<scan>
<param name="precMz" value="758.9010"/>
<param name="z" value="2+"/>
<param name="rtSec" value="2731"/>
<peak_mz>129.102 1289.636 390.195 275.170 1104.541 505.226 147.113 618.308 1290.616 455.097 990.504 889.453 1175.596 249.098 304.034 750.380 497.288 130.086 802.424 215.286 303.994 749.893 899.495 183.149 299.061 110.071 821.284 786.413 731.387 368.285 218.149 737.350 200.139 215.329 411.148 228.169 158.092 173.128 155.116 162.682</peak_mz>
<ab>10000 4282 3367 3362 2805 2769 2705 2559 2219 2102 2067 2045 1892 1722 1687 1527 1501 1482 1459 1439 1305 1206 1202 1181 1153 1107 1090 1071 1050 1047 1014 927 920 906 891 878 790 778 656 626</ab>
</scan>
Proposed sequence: KVNANTSAILDN(deam)GAK
Assignment confidence: 0.99
Calculated monoisotopic mass: 1515.7893 Da | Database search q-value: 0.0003 | Species: Helicobacter cinaedi | Precursor neutral mass: 1515.787 Da
Assignments: y1-H2O 129.102 | y1-NH3 130.086 | y1 147.113 | y2-H2O 200.139 | y2 218.149 | b2 228.169 | y3 275.170 | y4 390.195 | y5 505.226 | y6 618.308 | y7 731.387 | prec-H2O++ 749.893 | prec-NH3++ 750.380 | b8 786.413 | y8 802.424 | y9 889.453 | b9 899.495 | y10 990.504 | y11 1104.541 | y12 1175.596 | y13 1289.636

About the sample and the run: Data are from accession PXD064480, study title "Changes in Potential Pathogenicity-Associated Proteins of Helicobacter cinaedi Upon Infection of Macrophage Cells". The sample analysed here came from Helicobacter cinaedi CCUG 18818 = ATCC BAA-847. Peptides were produced with trypsin as the protease. MS used: Q Exactive HF.